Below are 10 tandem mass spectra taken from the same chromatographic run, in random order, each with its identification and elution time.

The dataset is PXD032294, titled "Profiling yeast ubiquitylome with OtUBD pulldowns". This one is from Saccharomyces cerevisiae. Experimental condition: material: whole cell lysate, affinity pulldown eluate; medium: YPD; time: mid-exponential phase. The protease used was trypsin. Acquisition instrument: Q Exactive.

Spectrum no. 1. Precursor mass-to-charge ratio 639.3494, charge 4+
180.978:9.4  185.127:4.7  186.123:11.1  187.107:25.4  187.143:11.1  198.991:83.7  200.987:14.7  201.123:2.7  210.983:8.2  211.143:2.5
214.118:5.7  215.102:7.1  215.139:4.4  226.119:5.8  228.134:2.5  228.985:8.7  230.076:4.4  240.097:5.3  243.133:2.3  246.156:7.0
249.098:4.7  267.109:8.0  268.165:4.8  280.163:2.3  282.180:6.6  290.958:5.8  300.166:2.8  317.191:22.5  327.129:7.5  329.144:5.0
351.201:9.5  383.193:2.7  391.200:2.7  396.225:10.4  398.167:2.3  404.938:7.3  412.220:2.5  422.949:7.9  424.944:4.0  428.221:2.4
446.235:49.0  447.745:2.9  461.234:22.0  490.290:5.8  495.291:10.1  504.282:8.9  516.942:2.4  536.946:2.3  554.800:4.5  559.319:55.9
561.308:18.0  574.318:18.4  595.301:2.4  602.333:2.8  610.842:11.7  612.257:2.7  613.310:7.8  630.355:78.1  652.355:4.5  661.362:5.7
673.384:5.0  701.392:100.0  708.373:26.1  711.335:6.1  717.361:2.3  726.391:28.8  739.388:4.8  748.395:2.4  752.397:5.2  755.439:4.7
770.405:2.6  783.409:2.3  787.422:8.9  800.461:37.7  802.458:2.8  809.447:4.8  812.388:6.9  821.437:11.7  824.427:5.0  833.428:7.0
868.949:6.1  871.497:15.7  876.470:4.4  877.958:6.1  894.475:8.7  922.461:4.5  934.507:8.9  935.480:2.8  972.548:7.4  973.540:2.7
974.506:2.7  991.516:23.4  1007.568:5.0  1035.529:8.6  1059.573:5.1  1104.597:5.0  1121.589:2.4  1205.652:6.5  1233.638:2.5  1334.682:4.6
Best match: EHKFAIPAINVTSSSTAVAALEAAR (confidence 90%)
Assigned peaks: int AI (185.13), int NV-CO (186.12), int VT (201.12), int IP (211.14), int NV (214.12), int LE-CO (215.14), int IN (228.13), int LE (243.13), y2 (246.16), b2-H2O (249.10), b2 (267.11), y5²⁺ (280.16), int AIP (282.18), y3-NH3 (300.17), y3 (317.19), y7²⁺ (351.20), int PAIN (396.23), b7²⁺ (412.22), y4-H2O (428.22), y4 (446.24), b8²⁺ (447.75), int PAINV (495.29), b9²⁺ (504.28), y5 (559.32), b10²⁺ (561.31), b5-H2O (595.30), b11-NH3²⁺ (602.33), b11²⁺ (610.84), b5 (613.31), y6 (630.36), b12-H2O²⁺ (652.36), b12²⁺ (661.36), y7 (701.39), b6-H2O (708.37), b6 (726.39), b14-H2O²⁺ (739.39), b14²⁺ (748.40), b23³⁺ (770.41), b15-NH3²⁺ (783.41), y8 (800.46), b16-H2O²⁺ (833.43), b17-H2O²⁺ (868.95), y9 (871.50), b8-H2O (876.47), b17²⁺ (877.96), b8 (894.48), y10 (972.55), b9 (1007.57), y11 (1059.57), b10-NH3 (1104.60), b10 (1121.59), y13 (1233.64), y14 (1334.68)
RT: 137.8 min

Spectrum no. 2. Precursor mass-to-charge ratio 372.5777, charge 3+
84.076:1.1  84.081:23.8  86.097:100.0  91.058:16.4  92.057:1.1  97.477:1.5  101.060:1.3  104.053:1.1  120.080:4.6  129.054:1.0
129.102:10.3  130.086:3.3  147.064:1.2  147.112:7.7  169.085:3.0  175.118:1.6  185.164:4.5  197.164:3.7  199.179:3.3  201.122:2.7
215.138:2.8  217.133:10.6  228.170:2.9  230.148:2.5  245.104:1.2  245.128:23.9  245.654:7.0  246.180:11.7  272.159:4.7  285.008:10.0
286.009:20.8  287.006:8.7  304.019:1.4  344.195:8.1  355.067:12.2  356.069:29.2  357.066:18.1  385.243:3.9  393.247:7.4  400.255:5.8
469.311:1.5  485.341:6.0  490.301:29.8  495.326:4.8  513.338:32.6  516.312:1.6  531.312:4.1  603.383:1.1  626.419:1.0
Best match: KTLGIIPFVK (confidence 99%)
Assigned peaks: Imm-K-NH3 (84.08), Imm-L/I (86.10), Imm-F (120.08), y1-H2O (129.10), y1-NH3 (130.09), y1 (147.11), int TL (215.14), int PF-CO (217.13), y2-H2O (228.17), b2 (230.15), int PF (245.13), y4²⁺ (245.65), y2 (246.18), int TLG (272.16), int PFV (344.20), int TLGI (385.24), y3 (393.25), b4 (400.26), a5 (485.34), y4 (490.30), b5-H2O (495.33), b5 (513.34), y5 (603.38), b6 (626.42)
RT: 115.6 min

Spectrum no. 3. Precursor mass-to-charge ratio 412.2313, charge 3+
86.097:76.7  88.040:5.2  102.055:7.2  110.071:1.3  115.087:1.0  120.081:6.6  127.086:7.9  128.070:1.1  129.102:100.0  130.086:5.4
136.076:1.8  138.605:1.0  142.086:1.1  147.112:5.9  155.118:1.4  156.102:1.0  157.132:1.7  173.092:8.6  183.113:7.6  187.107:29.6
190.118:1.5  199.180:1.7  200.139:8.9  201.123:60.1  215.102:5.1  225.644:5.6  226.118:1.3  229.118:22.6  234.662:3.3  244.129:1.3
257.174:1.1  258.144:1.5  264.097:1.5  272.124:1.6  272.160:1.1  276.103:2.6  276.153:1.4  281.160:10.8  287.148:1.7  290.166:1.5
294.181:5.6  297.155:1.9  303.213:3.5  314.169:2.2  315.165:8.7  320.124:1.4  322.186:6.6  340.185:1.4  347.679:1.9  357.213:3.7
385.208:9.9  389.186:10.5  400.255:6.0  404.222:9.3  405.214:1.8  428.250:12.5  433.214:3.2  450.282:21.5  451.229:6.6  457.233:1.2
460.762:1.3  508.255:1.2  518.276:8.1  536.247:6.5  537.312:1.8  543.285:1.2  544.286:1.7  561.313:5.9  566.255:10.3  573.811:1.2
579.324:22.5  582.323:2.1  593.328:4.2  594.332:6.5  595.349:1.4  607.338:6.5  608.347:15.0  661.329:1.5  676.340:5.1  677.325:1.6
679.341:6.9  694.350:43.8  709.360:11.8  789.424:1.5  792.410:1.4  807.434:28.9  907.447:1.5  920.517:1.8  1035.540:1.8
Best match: AKDILDEFRK (confidence 99%)
Assigned peaks: Imm-L/I (86.10), Imm-D (88.04), Imm-E (102.06), Imm-F (120.08), y1-H2O (129.10), y1-NH3 (130.09), y1 (147.11), b2-NH3 (183.11), b2 (200.14), int DI-CO (201.12), y3²⁺ (225.64), int DI (229.12), int KD (244.13), y4-H2O²⁺ (281.16), y4²⁺ (290.17), b3-H2O (297.16), y2 (303.21), b3 (315.17), y5²⁺ (347.68), int KDI (357.21), a4 (400.26), y6²⁺ (404.22), b4 (428.25), y3 (450.28), y7²⁺ (460.76), y8²⁺ (518.28), y4-H2O (561.31), y9-NH3²⁺ (573.81), y4 (579.32), y9²⁺ (582.32), y5-H2O (676.34), y5-NH3 (677.33), y5 (694.35), y6-H2O (789.42), y6 (807.43), y7 (920.52), y8 (1035.54)
RT: 82.8 min

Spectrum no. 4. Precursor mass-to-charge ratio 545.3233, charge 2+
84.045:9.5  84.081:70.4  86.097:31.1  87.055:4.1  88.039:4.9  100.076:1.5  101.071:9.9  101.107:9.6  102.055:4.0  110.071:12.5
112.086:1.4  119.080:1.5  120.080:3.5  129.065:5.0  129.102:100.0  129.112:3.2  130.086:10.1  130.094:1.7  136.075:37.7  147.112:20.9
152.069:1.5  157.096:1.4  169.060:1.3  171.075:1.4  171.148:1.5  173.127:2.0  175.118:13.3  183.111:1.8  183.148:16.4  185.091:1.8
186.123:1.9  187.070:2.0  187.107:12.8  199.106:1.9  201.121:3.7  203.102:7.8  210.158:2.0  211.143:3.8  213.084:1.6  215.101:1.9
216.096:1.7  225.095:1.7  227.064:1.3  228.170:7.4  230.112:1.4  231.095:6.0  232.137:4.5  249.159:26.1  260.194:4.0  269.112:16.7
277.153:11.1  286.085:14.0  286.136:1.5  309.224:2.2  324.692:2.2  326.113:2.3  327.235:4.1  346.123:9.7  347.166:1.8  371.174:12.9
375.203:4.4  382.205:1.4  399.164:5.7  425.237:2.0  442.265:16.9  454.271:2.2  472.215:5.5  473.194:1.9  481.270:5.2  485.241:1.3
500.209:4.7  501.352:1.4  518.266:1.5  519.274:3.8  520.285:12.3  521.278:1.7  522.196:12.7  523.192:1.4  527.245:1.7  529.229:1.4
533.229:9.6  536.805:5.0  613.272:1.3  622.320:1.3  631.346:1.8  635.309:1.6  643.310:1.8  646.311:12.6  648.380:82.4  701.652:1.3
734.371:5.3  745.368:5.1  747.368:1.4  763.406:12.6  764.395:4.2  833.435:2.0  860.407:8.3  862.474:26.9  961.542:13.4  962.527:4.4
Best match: KVVDPFTRK (confidence 99%)
Assigned peaks: Imm-K-NH3 (84.08), Imm-D (88.04), a1 (101.11), Imm-R-NH3 (112.09), Imm-F (120.08), y1-H2O (129.10), Imm-R (129.11), y1-NH3 (130.09), y1 (147.11), b2-H2O (210.16), b2-NH3 (211.14), b2 (228.17), b3-H2O (309.22), y5²⁺ (324.69), b3 (327.24), y6²⁺ (382.21), b4-NH3 (425.24), b4 (442.27), y8²⁺ (481.27), prec-NH3²⁺ (536.81), y5 (648.38), y6 (763.41), y7 (862.47), y8 (961.54)
RT: 50.1 min

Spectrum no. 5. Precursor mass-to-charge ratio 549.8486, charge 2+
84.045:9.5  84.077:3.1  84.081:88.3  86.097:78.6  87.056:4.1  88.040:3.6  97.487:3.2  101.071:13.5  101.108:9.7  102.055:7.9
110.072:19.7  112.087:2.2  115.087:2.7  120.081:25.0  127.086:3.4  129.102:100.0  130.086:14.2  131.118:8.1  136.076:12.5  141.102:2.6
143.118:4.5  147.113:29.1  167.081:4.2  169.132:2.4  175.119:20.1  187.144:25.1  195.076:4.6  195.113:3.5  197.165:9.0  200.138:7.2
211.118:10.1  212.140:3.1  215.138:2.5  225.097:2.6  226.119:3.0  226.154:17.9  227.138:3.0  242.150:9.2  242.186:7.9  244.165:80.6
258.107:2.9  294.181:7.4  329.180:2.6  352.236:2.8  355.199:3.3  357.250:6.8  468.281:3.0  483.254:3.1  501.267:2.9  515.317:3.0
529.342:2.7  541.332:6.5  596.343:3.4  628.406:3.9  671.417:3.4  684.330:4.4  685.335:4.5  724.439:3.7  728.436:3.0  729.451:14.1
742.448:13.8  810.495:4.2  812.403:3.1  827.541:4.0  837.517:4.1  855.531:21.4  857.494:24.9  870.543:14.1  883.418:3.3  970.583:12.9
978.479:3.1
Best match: KLQTISALPK (confidence 99%)
Assigned peaks: Imm-Q-NH3 (84.05), Imm-K-NH3 (84.08), Imm-L/I (86.10), Imm-Q (101.07), a1 (101.11), y1-H2O (129.10), y1-NH3 (130.09), y1 (147.11), int TI-CO (187.14), int TI (215.14), y2-H2O (226.15), y2-NH3 (227.14), int LQ (242.15), b2 (242.19), y2 (244.17), b3-H2O (352.24), y3 (357.25), b9-NH3²⁺ (468.28), y5 (515.32), prec-NH3²⁺ (541.33), y6 (628.41), b6 (671.42), b7-H2O (724.44), y7 (729.45), b7 (742.45), a8 (827.54), b8-H2O (837.52), b8 (855.53), y9 (970.58)
RT: 65.9 min

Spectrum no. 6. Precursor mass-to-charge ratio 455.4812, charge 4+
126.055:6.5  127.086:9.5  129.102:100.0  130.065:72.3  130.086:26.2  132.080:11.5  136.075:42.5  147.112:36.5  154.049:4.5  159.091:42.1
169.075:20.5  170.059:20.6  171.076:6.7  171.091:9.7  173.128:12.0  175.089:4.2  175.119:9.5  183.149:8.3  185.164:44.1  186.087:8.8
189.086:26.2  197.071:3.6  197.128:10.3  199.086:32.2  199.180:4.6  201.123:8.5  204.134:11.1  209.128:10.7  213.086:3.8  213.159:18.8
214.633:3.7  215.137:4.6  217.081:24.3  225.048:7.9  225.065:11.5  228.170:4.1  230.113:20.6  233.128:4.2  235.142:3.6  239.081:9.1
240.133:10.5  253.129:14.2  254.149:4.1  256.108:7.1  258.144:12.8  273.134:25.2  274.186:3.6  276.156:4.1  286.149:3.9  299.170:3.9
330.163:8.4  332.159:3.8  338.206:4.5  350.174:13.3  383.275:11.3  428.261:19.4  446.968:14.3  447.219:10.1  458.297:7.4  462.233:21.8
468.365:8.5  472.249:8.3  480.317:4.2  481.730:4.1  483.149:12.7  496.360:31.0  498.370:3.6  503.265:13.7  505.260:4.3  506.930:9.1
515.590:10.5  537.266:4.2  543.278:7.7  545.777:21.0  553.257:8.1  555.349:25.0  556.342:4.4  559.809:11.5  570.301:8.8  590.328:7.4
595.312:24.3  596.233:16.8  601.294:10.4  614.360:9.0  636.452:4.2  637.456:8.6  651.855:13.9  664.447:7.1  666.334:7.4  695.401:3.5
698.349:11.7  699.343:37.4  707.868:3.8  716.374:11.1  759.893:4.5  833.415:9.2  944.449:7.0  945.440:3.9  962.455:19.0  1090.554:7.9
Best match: NWSELVKENEKWEK (confidence 99%)
Assigned peaks: y1-H2O (129.10), y1-NH3 (130.09), y1 (147.11), Imm-W (159.09), y2-H2O (258.14), a2 (273.13), y2 (276.16), int SEL (330.16), y3 (462.23), y7²⁺ (481.73), y12³⁺ (506.93), y8-NH3²⁺ (537.27), y8²⁺ (545.78), y4 (590.33), y9²⁺ (595.31), y10²⁺ (651.86), y11-NH3²⁺ (707.87), y11²⁺ (716.37), y12²⁺ (759.89), y6 (833.42), y7-H2O (944.45), y7 (962.46), y8 (1090.55)
RT: 98.1 min

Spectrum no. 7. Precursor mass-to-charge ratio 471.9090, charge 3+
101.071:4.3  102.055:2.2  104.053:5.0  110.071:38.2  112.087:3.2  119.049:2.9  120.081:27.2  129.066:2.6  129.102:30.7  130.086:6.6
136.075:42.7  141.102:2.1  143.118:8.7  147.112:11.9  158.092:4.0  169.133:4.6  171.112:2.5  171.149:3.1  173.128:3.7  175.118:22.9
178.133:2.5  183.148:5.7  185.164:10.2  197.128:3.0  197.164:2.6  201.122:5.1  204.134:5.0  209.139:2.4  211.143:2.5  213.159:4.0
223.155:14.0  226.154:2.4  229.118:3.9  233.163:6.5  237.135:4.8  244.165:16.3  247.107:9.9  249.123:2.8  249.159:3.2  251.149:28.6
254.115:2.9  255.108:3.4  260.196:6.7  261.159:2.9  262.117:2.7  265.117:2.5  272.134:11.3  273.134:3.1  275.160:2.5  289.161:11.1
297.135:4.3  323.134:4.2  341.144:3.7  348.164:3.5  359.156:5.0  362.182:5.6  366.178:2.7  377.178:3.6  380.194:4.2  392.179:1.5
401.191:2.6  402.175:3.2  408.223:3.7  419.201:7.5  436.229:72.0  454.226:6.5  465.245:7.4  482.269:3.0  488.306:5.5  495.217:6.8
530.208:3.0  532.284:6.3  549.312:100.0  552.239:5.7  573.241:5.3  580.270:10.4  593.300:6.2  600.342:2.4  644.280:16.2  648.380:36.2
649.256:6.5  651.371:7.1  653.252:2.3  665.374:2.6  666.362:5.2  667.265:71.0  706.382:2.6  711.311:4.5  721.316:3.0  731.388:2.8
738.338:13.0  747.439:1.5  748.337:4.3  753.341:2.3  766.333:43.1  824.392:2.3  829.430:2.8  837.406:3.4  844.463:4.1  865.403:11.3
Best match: HLEDGDVVLFNR (confidence 99%)
Assigned peaks: Imm-E (102.06), Imm-H (110.07), Imm-R-NH3 (112.09), Imm-F (120.08), y1-NH3 (158.09), y1 (175.12), int VL-CO (185.16), int VL (213.16), a2 (223.16), int LF-CO (233.16), b2 (251.15), int LF (261.16), int FN (262.12), y2-NH3 (272.13), y4²⁺ (275.16), y2 (289.16), b3-H2O (362.18), b3 (380.19), y3-NH3 (419.20), y3 (436.23), b4 (495.22), y4-NH3 (532.28), y4 (549.31), b5 (552.24), y5 (648.38), b6-H2O (649.26), b6 (667.27), a7 (738.34), b7 (766.33), a8 (837.41), y7-H2O (844.46), b8 (865.40)
RT: 93.8 min

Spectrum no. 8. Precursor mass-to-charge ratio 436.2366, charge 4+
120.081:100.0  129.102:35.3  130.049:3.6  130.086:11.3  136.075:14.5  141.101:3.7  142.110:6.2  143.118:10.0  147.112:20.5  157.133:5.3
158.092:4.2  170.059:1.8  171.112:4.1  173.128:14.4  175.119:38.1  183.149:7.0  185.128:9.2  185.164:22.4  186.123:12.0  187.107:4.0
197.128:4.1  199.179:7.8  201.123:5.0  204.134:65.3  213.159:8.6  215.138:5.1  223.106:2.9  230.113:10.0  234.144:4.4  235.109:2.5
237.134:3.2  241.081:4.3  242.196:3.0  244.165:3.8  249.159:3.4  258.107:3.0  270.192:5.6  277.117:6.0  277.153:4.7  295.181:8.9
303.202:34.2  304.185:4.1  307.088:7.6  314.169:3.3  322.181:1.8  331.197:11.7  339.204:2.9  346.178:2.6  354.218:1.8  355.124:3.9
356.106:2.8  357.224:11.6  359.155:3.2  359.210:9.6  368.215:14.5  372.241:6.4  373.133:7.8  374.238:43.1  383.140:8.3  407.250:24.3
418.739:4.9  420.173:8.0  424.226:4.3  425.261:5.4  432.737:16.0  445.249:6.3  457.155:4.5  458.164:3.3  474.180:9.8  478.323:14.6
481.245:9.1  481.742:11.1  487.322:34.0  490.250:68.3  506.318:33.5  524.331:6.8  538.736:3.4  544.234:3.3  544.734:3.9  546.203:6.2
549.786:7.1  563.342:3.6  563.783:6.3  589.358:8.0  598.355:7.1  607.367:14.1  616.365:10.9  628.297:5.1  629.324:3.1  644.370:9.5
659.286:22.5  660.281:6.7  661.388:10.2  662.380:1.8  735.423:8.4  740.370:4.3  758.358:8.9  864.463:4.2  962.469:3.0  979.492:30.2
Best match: RIHVTQEDFELAVGK (confidence 99%)
Assigned peaks: Imm-F (120.08), y1-H2O (129.10), y1-NH3 (130.09), int AV-CO (143.12), y1 (147.11), int LA-CO (157.13), int AV (171.11), int VT-CO (173.13), int LA (185.13), y2-H2O (186.12), y2-NH3 (187.11), int VT (201.12), y2 (204.13), int TQ (230.11), int HV (237.13), a2 (242.20), y5²⁺ (244.17), int QE (258.11), b2 (270.19), int FE (277.12), b5-H2O²⁺ (295.18), y3 (303.20), b5²⁺ (304.19), int ELA (314.17), int QED-H2O (355.12), int TQE (359.16), b6-H2O²⁺ (359.21), b6²⁺ (368.22), int QED (373.13), y4 (374.24), b3 (407.25), b7-NH3²⁺ (424.23), b7²⁺ (432.74), int TQED (474.18), a4 (478.32), b8-H2O²⁺ (481.25), b8-NH3²⁺ (481.74), y5 (487.32), b8²⁺ (490.25), b4 (506.32), b9²⁺ (563.78), b5-H2O (589.36), y6-H2O (598.36), b5 (607.37), y6 (616.37), b6 (735.42), b7 (864.46), b8-NH3 (962.47), b8 (979.49)
RT: 93.0 min

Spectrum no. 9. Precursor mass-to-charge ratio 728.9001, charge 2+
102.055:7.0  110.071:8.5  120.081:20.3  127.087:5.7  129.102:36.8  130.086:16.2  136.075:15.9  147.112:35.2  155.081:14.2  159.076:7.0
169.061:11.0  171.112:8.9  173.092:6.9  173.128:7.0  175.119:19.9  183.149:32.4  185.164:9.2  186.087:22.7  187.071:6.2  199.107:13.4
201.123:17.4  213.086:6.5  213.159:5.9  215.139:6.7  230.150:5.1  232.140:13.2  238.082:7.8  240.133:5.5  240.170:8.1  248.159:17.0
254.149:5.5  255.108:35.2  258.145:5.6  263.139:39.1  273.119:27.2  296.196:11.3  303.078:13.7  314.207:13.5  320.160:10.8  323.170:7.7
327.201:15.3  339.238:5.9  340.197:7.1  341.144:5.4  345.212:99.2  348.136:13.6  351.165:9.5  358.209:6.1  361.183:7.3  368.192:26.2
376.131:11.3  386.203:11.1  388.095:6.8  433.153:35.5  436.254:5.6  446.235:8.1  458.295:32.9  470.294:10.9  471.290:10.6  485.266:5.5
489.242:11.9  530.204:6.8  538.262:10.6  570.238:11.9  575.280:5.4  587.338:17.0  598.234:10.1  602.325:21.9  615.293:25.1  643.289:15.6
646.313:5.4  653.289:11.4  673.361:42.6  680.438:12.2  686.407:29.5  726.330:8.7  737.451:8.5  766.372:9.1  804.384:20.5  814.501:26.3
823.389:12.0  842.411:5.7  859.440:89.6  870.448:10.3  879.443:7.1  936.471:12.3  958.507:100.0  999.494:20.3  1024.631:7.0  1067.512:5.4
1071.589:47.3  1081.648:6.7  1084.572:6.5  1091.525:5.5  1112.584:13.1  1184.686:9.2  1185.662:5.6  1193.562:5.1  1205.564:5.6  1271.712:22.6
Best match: GQSLIVWAIQEGR (confidence 99%)
Assigned peaks: Imm-E (102.06), b2-NH3 (169.06), y1 (175.12), b2 (186.09), y2 (232.14), b3-H2O (255.11), b3 (273.12), int SLI-H2O (296.20), int SLI (314.21), a4 (358.21), y3 (361.18), b4-H2O (368.19), b4 (386.20), y4 (489.24), y5 (602.33), y6 (673.36), y7-NH3 (842.41), y7 (859.44), y8 (958.51), y9 (1071.59), y10 (1184.69), y11 (1271.71)
RT: 143.3 min

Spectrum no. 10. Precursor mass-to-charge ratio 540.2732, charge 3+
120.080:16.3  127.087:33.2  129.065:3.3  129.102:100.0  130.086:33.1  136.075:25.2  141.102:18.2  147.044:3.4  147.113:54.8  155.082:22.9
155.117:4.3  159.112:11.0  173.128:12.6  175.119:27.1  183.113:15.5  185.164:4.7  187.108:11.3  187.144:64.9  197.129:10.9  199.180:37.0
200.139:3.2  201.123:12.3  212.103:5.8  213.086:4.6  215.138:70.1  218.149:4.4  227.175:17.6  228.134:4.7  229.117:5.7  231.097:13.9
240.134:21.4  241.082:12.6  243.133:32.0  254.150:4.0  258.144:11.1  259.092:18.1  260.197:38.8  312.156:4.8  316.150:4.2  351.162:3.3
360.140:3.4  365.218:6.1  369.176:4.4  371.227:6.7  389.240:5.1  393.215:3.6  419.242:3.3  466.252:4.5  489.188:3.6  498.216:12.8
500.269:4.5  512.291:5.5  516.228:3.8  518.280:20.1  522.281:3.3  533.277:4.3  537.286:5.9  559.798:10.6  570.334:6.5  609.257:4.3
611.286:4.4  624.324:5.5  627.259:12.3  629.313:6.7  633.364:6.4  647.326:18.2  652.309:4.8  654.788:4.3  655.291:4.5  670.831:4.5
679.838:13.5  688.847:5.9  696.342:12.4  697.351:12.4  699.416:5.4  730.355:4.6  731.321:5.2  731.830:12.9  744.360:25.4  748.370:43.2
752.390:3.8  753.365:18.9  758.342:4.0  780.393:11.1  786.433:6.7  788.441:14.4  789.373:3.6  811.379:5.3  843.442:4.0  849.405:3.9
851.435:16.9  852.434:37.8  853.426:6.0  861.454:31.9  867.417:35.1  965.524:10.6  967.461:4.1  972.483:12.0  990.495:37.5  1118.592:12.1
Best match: IEEEKELTEEELK (confidence 99%)
Assigned peaks: y1-H2O (129.10), y1-NH3 (130.09), y1 (147.11), a2 (215.14), b2 (243.13), y2 (260.20), int TEE (360.14), y3-H2O (371.23), y3 (389.24), y4-H2O (500.27), int EEEK (516.23), y4 (518.28), y9²⁺ (559.80), y10²⁺ (624.32), b5 (629.31), y5 (647.33), y11-H2O²⁺ (679.84), y11²⁺ (688.85), y6-H2O (730.36), y12-H2O²⁺ (744.36), y6 (748.37), y12²⁺ (753.37), y7-H2O (843.44), b7-H2O (853.43), y7 (861.45), b8 (972.48), y8 (990.50), y9 (1118.59)
RT: 68.7 min